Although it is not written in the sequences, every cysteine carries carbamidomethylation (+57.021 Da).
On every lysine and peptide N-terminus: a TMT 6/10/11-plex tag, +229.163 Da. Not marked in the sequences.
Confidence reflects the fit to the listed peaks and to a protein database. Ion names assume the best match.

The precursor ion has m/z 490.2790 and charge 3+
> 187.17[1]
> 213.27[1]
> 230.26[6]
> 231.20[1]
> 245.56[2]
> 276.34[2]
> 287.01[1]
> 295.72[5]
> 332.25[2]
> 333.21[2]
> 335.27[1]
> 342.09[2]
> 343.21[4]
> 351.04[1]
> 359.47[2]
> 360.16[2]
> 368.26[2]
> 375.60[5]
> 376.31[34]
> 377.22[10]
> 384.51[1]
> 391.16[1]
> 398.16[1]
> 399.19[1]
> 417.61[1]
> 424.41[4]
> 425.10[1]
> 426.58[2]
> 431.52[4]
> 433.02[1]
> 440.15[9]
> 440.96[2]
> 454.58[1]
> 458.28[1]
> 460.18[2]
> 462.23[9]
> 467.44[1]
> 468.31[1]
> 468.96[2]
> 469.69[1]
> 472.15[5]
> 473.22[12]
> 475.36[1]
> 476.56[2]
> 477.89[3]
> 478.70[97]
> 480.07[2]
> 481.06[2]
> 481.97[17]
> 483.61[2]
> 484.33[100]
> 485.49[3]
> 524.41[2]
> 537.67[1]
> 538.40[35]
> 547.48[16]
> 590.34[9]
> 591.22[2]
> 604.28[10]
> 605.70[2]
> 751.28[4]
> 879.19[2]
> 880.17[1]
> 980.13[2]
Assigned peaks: 590.34 -> y3, 295.72 -> y3++, 604.28 -> b3, 751.28 -> b4, 440.15 -> b5++, 547.48 -> b7++, 538.40 -> b7-H2O++, 376.31 -> y1 or b4++, 481.97 -> b6-H2O++ or y6-H2O++, 484.33 -> p-H2O+++, 591.22 -> y3 isotope
Suggested sequence: CVDFQTLK
Confidence in the match: 0.98
Modifications: only the fixed ones
Molecular formula: C60[13C]8H111N13[15N]2O18S
Monoisotopic mass: 1467.8161 Da
Intensity explained: 52%
Bonds covered: 4 of 7
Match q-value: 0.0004
Protein match: DNA replication licensing factor MCM5 (MCM5, P33992)
Organism: Homo sapiens
Observed mass: 1467.815 Da
Order not fixed by the main ion series: C1-D3, T6-L7

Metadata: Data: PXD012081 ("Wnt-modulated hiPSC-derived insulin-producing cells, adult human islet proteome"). The analysed material came from Homo sapiens. Sample conditions: run type: fraction series; material: hiPSC-derived pancreatic endocrine cells and adult pancreatic islets (mixed in TMT pool); extract: basic pH reversed-phase peptide fraction. The digestion used trypsin. The fragmentation method was CID, and the measurements were made on Orbitrap Fusion. Fragment masses are of low resolution, good to about 0.5 m/z.